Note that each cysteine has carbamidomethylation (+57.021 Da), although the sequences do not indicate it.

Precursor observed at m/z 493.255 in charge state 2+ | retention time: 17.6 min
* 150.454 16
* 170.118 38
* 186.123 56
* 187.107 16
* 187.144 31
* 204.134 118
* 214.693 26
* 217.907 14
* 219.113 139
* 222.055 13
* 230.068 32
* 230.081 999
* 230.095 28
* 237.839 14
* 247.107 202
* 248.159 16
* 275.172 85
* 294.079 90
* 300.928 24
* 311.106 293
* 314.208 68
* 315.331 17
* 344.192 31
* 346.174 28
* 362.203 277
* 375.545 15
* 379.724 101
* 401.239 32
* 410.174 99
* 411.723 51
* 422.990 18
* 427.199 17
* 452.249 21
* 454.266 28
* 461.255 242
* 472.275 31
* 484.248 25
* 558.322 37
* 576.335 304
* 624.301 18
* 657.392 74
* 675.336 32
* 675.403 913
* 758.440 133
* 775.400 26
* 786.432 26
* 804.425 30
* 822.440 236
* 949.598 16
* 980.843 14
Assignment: YM[Oxidation]VK[hydroxyisobutyryl]SAGK
Certainty: good, 90%
Close rivals: nothing close
Molecular formula: C43H72N10O14S
Theoretical neutral mass: 984.4950 Da
Bond coverage: 6 of 7
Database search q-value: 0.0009
Observed mass: 984.495 Da
Order taken from the database: G7-K8
Interpreted peaks:
675.403,y6
576.335,y5
311.106,b2
362.203,y4
461.255,p-CH4SO++
822.440,y7
247.107,b2-CH4SO
758.440,y7-CH4SO
204.134,y2
379.724,y7-CH4SO++
410.174,b3
275.172,y3
657.392,y6-H2O
314.208,int(VK[hydroxyisobutyryl])
186.123,y2-H2O
411.723,y7++
558.322,y5-H2O
401.239,int(VK[hydroxyisobutyryl]S)
472.275,int(VK[hydroxyisobutyryl]SA)
344.192,y4-H2O
804.425,y7-H2O
346.174,b3-CH4SO
775.400,b7-CH4SO
484.248,p-H2O++
624.301,b4
187.107,y2-NH3

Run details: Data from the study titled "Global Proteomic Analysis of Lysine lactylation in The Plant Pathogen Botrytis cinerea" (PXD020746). Conditions of this sample: organism: Botrytis cinerea; strain: B05.10; material: mycelium; genotype: wild type; medium: YEPD; extract: anti-lactyllysine enriched tryptic peptides. The protease here was trypsin. Acquired on Q Exactive HF with HCD.